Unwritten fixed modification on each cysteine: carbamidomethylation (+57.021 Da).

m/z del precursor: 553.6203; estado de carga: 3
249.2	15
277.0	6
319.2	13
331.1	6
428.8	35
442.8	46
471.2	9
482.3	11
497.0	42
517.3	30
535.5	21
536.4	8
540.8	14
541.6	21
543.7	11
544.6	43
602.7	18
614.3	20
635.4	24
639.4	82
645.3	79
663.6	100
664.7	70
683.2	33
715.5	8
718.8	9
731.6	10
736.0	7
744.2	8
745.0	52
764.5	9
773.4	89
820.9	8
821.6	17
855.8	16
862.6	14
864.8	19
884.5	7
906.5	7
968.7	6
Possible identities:
- IGCTFCASTLGGLK(+8.01)R(+10.01) (0.85)
Calculated monoisotopic mass: 1657.8399 Da | Cleavages seen: 5 of 14 | Organism: Staphylococcus aureus | Observed mass: 1657.839 Da | Order not fixed by the main ion series: C6-R15
Annotation: [(331.1, "b3"), (497.0, "y13^3+"), (540.8, "y10^2+"), (614.3, "y11^2+"), (736.0, "y13-H2O^2+"), (745.0, "y13^2+"), (764.5, "y14-H2O^2+"), (773.4, "y14^2+")]

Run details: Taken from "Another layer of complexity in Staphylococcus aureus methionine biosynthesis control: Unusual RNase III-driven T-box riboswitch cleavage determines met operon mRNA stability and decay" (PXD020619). Derived from Staphylococcus aureus subsp. aureus str. Newman. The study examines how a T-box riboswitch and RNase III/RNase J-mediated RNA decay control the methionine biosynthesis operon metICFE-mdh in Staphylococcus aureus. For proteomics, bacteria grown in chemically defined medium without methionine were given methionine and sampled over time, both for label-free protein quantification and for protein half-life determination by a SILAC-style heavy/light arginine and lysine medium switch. Recorded for this sample: strain: Newman; material: cells; medium: chemically defined medium without methionine; treatment: methionine addition after methionine deprivation; dose: 10 mM methionine. The enzyme used for digestion was trypsin. MS2 resolution: low (0.5 m/z tolerance).